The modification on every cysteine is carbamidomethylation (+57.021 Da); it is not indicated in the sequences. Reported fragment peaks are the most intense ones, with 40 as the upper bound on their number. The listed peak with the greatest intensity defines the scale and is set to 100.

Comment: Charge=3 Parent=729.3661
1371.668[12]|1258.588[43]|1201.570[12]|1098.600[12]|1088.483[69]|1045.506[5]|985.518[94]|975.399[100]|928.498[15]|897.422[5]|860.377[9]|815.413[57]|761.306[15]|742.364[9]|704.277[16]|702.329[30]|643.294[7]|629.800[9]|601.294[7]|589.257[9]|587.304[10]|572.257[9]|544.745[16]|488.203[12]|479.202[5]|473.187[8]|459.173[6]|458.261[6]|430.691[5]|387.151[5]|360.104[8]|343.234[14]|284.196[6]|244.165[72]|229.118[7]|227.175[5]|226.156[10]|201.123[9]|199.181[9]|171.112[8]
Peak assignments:
y2: 244.165
y3: 343.234
y4: 458.261
y5: 587.304
y6: 702.329
y7: 815.413
y8: 928.498
y9: 985.518
y10: 1098.600
b5: 589.257
b6: 704.277
b7: 761.306
b8: 860.377
b8 2+: 430.691
b9: 975.399
b9 2+: 488.203
b10: 1088.483
b10 2+: 544.745
b11: 1201.570
b12: 1258.588
b12 2+: 629.800
b13: 1371.668
y2-H2O: 226.156
b9-H2O 2+: 479.202
internal-LG: 171.112
internal-LL-CO: 199.181
internal-DL-CO: 201.123
internal-LL: 227.175
internal-DL: 229.118
internal-LLG: 284.196
internal-DED: 360.104
internal-N[Deamidated]GVD: 387.151
internal-DEDV: 459.173
internal-IDED: 473.187
Peptide call: RSEESN[Deamidated]GVDLLGIIDEDVPK
ID confidence: high
Runners-up: none
Elemental formula: C92H152N24O37
Matched intensity: 95%
Protein: Imidazole glycerol phosphate synthase subunit HisH (hisH, P58237)
Residues: 86-105
Observed mass: 2185.076 Da
Stretches of unproven order: R1-S5, P19-K20

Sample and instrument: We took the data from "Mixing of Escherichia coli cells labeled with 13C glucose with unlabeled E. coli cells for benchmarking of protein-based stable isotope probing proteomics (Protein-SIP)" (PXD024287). The specimen is from Escherichia coli. Conditions of this sample: strain: K-12; material: cell pellet; medium: M9 minimal medium with glucose. Proteins were proteolysed with trypsin. MS/MS on Q Exactive Plus, fragmentation by HCD.